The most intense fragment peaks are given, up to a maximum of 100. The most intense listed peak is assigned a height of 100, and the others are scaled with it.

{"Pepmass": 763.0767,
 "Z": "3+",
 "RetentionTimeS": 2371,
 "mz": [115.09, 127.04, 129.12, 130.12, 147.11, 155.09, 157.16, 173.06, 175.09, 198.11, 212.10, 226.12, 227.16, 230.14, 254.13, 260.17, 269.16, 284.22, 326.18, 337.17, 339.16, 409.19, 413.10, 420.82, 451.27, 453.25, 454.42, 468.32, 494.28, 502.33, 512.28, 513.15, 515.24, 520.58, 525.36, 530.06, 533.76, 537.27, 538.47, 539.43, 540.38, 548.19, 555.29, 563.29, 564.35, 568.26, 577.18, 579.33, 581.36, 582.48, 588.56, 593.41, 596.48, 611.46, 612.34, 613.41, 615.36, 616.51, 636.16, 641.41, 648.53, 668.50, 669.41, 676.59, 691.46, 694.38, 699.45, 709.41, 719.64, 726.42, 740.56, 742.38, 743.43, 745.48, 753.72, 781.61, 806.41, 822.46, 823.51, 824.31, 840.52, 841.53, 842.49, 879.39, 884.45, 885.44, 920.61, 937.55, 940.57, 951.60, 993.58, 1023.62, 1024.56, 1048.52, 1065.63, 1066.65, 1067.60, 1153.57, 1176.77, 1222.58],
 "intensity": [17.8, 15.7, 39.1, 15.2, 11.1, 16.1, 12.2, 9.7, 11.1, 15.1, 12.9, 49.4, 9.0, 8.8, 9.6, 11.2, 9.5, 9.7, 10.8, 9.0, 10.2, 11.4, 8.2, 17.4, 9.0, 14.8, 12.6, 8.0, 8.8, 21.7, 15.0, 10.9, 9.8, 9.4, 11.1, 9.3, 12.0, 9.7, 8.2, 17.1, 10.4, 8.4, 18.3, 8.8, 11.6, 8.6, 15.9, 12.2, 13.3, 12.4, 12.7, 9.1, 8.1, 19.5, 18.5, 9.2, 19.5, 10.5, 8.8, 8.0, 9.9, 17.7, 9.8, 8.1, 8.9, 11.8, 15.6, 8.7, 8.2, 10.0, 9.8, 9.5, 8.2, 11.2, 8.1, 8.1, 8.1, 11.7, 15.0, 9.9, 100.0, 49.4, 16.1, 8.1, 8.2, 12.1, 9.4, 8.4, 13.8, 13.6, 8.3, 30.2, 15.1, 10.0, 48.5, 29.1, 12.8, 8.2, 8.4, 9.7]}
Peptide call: GPVKASAGPGGGGTQPQPQLNQLK
Match confidence: confident
Alternatives: n/a
Theoretical neutral mass: 2286.2080 Da; Intensity explained: 39%; Bonds covered: 15 of 23; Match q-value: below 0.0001; Taxon: Mus musculus; Neutral mass: 2286.208 Da; Order not fixed by the main ion series: G1-P2, K4-A5, S6-A7, G8-G10, T14-Q15, P16-Q17, N21-Q22
Ion assignments:
129.12 y1-H2O
147.11 y1
155.09 b2
226.12 a3
254.13 b3
260.17 y2
453.25 b5
502.33 y4
593.41 b7-H2O
611.46 b7
615.36 y5
616.51 y5 isotope
676.59 y12++
726.42 y6-NH3
743.43 y6
822.46 b10
823.51 y7-NH3
824.31 y7-NH3 isotope
840.52 y7
841.53 y7 isotope
879.39 b11
993.58 b13
1065.63 y9
1066.65 y9 isotope
1222.58 b15

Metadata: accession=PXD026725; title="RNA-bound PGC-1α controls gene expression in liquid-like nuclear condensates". Sample origin: Mus musculus. Digestion was done with trypsin. Fragment m/z values are accurate only to about 0.5.